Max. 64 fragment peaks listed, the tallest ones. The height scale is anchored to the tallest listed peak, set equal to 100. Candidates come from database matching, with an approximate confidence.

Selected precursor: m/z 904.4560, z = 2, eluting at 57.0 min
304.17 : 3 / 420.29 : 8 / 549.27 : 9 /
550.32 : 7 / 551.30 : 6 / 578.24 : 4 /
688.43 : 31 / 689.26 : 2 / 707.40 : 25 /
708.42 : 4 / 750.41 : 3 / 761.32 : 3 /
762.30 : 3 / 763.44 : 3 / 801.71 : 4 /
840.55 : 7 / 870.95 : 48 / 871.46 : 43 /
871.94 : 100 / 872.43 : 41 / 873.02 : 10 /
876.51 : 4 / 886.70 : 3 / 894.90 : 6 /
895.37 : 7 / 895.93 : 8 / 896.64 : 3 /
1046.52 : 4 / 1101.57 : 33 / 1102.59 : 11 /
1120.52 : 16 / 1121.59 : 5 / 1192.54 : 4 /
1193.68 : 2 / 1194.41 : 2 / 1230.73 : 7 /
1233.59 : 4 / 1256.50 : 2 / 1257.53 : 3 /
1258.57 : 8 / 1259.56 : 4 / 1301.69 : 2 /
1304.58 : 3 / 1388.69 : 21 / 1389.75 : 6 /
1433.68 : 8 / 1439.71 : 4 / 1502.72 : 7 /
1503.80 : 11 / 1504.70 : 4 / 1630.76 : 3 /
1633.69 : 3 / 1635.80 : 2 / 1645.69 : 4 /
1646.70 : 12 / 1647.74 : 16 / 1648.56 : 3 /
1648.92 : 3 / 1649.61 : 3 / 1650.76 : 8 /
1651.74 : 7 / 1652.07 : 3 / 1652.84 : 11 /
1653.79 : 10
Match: (tmtpro)-DSAEPNSDLAESIR
Probability correct: 0.99
Calculated mass: 1806.8920 Da; Precursor error: +3.0 ppm; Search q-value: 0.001; From protein: Superoxide dismutase [Cu-Zn] (SOD3, H9FYU6); Precursor neutral mass: 1806.897 Da; Residues whose order the peaks leave open: P5-D8, S12-I13
Assignments:
  420.29 b1
  578.24 b3
  688.43 y6
  689.26 y6 13C
  707.40 b4
  708.42 b4 13C
  1101.57 y10
  1102.59 y10 13C
  1120.52 b8
  1121.59 b8 13C
  1230.73 y11
  1233.59 b9
  1301.69 y12
  1304.58 b10
  1388.69 y13
  1389.75 y13 13C
  1433.68 b11
  1502.72 b12-H2O
  1503.80 b12-NH3
  1504.70 b12-NH3 13C
  1633.69 b13

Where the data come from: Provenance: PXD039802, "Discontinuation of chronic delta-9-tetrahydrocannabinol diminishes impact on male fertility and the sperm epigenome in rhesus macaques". The sample derives from Macaca mulatta. Conditions of this sample: run type: fraction series; material: seminal fluid; mixed conditions: pre-THC, moderate THC, heavy THC and post-discontinuation samples plus pooled reference. Cleavage enzyme: trypsin. Instrument = Orbitrap Fusion. MS2 resolution: low (0.5 m/z tolerance).